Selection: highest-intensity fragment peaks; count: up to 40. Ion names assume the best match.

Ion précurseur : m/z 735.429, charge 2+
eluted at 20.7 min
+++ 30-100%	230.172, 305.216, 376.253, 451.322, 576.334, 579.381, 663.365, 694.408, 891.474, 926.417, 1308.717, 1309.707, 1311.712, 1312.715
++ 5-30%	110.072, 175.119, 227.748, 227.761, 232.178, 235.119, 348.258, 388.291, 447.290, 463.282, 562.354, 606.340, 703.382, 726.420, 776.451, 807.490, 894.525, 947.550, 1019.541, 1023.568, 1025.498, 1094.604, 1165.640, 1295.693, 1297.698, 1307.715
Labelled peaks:
y1 +K[+304.2071]	451.322
y2 +Q	579.381
y3 +D	694.408
y4 +I	807.490
y5 +S	894.525
y6 +E	1023.568
y7 +A	1094.604
b1 +[+304.2071]-A	376.253
b2 +A	447.290
b3 +E	576.334
b4 +S	663.365
b5 +I	776.451
b6 +D	891.474
b7 +Q	1019.541
y2-NH3	562.354
a1	348.258
p-H2O++	726.420
intact tag	305.216
Peptide: [+304.2071]-AAESIDQK[+304.2071]
Assignment confidence: high, 99%
Modified residues: a TMTpro tag on the N-terminus and a TMTpro tag on K8
Formula: C51[13C]14H110N12[15N]4O21
Matched intensity: 55%
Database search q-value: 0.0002
Protein match: Formin-binding protein 1 (FNBP1, Q96RU3)
Protein positions: 255-262
Organism: Homo sapiens
Measured neutral mass: 1468.843 Da

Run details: Derived from Homo sapiens. Proteins were digested with trypsin. Fragmentation technique: HCD.